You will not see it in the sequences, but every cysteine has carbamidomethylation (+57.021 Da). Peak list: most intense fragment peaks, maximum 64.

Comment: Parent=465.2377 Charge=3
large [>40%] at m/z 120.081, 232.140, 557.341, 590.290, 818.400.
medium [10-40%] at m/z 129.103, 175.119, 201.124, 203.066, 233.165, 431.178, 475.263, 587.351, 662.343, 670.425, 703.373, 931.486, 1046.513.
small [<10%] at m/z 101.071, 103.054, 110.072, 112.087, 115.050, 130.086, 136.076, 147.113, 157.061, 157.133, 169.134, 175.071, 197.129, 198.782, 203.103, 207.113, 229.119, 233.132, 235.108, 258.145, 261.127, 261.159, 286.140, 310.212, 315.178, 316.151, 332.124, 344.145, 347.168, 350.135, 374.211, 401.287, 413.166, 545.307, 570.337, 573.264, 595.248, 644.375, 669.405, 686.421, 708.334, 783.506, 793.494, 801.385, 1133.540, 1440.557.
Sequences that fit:
#1 LFSDLDIDKDGR | 99%
Modified residues: none
Matched intensity: 66%
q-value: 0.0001
Protein: Mitochondrial carrier protein-related (G4VEN7)
Species: Schistosoma mansoni
Order not fixed by the main ion series: L1-F2
Fragment ions:
* 175.119 = y1+
* 232.140 = y2+
* 347.168 = y3+
* 475.263 = y4+
* 590.290 = y5+
* 703.373 = y6+
* 818.400 = y7+
* 931.486 = y8+
* 1046.513 = y9+
* 1133.540 = y10+
* 261.159 = b2+
* 573.264 = y5-NH3+
* 233.165 = a2+
* 175.071 = int. SD-CO
* 201.124 = int. DL-CO
* 203.066 = int. SD
* 207.113 = int. FS-CO
* 229.119 = int. DL
* 235.108 = int. FS
* 316.151 = int. SDL
* 332.124 = int. FSD-H2O
* 344.145 = int. DLD
* 350.135 = int. FSD
* 431.178 = int. SDLD
* 112.087 = immonium R-NH3
* 120.081 = immonium F
Probably mixed in: M[+15.9949]LLPLATR, 2+, precursor 465.78. Ions: b2+ 261.127, b3+ 374.211, y5+ 557.341, y6+ 670.425, y7+ 783.506

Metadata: Sample species: Schistosoma mansoni. Sample conditions: material: esophageal fragment; time: adult, 45 days after mouse infection. Digestion was done with trypsin.